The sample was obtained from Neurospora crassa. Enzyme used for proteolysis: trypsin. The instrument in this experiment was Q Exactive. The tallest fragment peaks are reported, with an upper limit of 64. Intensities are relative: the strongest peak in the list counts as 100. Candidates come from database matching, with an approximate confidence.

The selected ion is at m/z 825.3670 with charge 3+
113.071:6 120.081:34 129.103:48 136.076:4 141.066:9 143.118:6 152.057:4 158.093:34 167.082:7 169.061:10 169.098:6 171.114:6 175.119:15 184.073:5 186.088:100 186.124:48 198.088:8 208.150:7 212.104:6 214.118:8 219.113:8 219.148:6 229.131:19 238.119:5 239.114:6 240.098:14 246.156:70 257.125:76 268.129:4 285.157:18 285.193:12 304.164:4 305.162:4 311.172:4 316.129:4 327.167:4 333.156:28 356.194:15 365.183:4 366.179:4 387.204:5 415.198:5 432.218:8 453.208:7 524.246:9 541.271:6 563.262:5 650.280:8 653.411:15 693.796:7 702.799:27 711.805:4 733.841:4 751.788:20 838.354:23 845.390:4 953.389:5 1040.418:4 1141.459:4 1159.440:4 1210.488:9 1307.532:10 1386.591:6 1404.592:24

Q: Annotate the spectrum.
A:
y_1 +R	175.119
y_2 +A	246.156
y_4 +AD	432.218
y_5 +M	563.262
y_8 +GMS	838.354
y_9 +D	953.389
y_10 +S	1040.418
y_11 +T	1141.459
y_14^2 +PPS[Phospho]	751.788
b_2 +NA	186.088
b_3 +A	257.125
b_4 +V	356.194
b_6 +NA	541.271
y_4-17	415.198
y_12-98	1210.488
y_13-98	1307.532
y_14-98	1404.592
y_14-98^2	702.799
b_2-17	169.061
b_3-18	239.114
b_3-17	240.098
b_5-17	453.208
b_6-17	524.246
a_2	158.093
a_3	229.131
int. AV-28	143.118
int. AV	171.114
int. GK	186.124
int. VN	214.118
int. AF	219.113
int. AVN	285.157
int. VGK	285.193
int. FVG	304.164
int. NAF	333.156
imm(F)	120.081

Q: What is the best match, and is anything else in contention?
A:
#1 NAAVNAFVGKPPS[Phospho]TSDGMSMADAR	90%
#2 NAAVNAFVGKPPST[Phospho]SDGMSMADAR	5%
The fragments leave the site open.

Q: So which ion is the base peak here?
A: The ion at m/z 186.088 is b_2, corresponding to the first 2 residues (NA), charge 1+.

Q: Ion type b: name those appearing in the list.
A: b2, b3, b4 and b6.